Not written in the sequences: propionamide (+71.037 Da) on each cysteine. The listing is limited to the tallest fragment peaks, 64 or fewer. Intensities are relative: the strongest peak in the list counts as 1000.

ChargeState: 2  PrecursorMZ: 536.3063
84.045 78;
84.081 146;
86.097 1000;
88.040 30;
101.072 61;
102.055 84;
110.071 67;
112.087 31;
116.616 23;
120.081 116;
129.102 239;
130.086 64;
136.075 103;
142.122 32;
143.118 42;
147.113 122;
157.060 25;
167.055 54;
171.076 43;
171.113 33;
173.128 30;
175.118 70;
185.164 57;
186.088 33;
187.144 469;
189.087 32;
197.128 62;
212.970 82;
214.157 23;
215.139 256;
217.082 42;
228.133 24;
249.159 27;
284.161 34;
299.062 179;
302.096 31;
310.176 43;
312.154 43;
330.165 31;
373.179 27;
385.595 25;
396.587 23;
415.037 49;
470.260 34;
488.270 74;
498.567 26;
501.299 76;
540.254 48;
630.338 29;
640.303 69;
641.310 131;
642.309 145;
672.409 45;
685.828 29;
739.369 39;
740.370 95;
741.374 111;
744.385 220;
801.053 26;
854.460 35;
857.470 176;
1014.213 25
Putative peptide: TLLNEPASVK
Reliability: secure, 99%
Modified residues: none
Precursor error: +0.8 ppm
Share of listed intensity explained: 56%
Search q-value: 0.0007
Measured neutral mass: 1070.598 Da
Order not fixed by the main ion series: T1-L2, P6-V9
Peaks accounted for:
| m/z | ion |
|---|---|
| 84.045 | Imm-E-H2O |
| 84.081 | Imm-K-NH3 |
| 86.097 | Imm-L/I |
| 102.055 | Imm-E |
| 129.102 | y1-H2O |
| 130.086 | y1-NH3 |
| 147.113 | y1 |
| 187.144 | a2 |
| 197.128 | b2-H2O |
| 215.139 | b2 |
| 228.133 | LN internal |
| 470.260 | LLNE internal |
| 501.299 | y5 |
| 630.338 | y6 |
| 744.385 | y7 |
| 857.470 | y8 |

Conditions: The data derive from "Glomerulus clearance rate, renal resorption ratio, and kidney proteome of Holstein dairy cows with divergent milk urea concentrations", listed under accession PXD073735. Sample: Bos taurus. Sample conditions: strain: German Holstein; material: kidney cortex and medulla; medium: total mixed ration, 15% crude protein. For digestion, trypsin was used. Measurements were performed with Q Exactive HF as the instrument.